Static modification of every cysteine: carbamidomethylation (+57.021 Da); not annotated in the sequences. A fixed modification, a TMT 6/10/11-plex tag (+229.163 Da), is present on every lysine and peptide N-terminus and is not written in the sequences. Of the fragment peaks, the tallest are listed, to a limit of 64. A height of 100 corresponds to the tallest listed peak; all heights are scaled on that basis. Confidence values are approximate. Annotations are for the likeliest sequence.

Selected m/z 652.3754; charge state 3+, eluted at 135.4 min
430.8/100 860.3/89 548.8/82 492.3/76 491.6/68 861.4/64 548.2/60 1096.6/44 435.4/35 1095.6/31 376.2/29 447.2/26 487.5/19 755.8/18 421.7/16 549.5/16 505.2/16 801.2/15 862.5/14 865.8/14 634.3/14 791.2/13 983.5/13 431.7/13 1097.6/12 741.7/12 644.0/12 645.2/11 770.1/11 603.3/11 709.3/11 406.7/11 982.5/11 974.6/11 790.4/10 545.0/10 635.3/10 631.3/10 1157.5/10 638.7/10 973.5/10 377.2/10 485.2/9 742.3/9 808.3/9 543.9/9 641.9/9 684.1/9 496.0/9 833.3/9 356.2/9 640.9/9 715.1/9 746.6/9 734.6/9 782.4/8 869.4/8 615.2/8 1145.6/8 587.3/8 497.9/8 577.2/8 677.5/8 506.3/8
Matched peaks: 376.2 [y(1) +K] | 505.2 [y(2) +E] | 634.3 [y(3) +E] | 860.3 [y(5) +PE] | 430.8 [y(5)^2] | 973.5 [y(6) +L] | 487.5 [y(6)^2] | 543.9 [y(7)^2 +L] | 869.4 [b(6)] | 435.4 [b(6)^2] | 982.5 [b(7) +L] | 491.6 [b(7)^2] | 1095.6 [b(8) +L] | 548.8 [b(8)^2] | 790.4 [b(12)^2] | 377.2 [y(1) 13C]
Peptide candidates:
- DSIPQVLLPEEEK (99%)
Elemental formula: C82[13C]8H149N17[15N]2O28
Calculated monoisotopic mass: 1954.1029 Da
Bonds covered: 6 of 12
Protein match: Rho guanine nucleotide exchange factor 6 (ARHGEF6, Q15052)
Position in protein: 683-695
Organism: Homo sapiens
Neutral mass: 1954.104 Da
Order taken from the database: D1-V6, P9-E10

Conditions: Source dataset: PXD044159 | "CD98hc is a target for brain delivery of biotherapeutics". In terms of species, the sample is from Homo sapiens. Digestion protease: trypsin. Peptides were fragmented with CID and the spectra were recorded on Orbitrap Fusion. Fragment m/z values are accurate only to about 0.5.